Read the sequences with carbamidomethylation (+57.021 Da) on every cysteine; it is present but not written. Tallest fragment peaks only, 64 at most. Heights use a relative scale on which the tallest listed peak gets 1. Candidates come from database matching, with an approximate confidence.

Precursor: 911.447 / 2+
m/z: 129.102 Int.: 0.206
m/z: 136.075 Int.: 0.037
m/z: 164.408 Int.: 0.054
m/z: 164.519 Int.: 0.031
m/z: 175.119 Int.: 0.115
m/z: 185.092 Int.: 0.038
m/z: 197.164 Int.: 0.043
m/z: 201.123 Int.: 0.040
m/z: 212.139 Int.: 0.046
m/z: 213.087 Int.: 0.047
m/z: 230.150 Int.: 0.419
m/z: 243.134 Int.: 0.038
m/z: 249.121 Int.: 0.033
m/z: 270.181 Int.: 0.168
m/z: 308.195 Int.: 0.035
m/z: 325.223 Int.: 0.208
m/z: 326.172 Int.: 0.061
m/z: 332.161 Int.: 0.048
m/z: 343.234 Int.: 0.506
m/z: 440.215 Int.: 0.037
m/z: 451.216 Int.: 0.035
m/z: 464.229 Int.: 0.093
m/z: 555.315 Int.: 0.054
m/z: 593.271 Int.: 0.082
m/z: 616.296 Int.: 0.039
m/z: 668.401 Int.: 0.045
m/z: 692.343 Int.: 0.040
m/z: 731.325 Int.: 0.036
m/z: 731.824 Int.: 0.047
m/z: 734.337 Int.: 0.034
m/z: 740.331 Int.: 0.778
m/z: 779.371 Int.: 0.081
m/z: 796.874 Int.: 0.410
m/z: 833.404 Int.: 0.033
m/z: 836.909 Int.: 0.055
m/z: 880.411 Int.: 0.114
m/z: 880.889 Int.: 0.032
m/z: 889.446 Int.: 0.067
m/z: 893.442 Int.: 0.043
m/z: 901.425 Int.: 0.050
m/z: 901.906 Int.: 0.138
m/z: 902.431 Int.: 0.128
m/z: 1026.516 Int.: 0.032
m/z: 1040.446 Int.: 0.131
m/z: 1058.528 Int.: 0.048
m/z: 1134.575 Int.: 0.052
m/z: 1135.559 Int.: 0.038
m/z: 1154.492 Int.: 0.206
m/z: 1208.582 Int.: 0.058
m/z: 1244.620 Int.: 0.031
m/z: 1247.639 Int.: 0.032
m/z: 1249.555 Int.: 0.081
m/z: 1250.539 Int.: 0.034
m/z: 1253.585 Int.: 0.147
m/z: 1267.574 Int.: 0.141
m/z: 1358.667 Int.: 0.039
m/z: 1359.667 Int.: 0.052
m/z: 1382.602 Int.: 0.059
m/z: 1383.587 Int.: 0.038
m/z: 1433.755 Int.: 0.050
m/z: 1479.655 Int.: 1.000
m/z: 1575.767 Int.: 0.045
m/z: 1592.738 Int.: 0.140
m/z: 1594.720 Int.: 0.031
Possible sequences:
- TKLPDLNCTSVESAMR | 99%
Chemical formula: C74H128N22O27S2 | Calculated mass: 1820.8761 Da | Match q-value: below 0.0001 | Observed mass: 1820.879 Da | Stretches of unproven order: T1-K2, S13-M15
Matched peaks:
175.119,y1
185.092,internal PD-CO
212.139,b2-H2O
213.087,internal PD
230.150,b2
325.223,b3-H2O
326.172,internal LPD
343.234,b3
440.215,internal PDLN
464.229,y4
555.315,b5
593.271,y5
668.401,b6
692.343,y6
731.325,y13-H2O^2+
731.824,y13-NH3^2+
740.331,y13^2+
779.371,y7
796.874,y14^2+
880.411,y8
902.431,prec-H2O^2+
1040.446,y9
1154.492,y10
1249.555,y11-H2O
1250.539,y11-NH3
1267.574,y11
1358.667,b12
1359.667,b12 iso1
1382.602,y12
1479.655,y13
1592.738,y14

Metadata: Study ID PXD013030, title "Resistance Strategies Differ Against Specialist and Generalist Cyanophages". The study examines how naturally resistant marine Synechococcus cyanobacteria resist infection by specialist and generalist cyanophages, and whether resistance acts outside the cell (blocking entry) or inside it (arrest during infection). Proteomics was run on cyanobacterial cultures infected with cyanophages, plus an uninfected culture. The sample: organism: Synechococcus; treatment: uninfected. Proteolytic enzyme: trypsin. The fragmentation method was HCD, and the measurements were made on Q Exactive.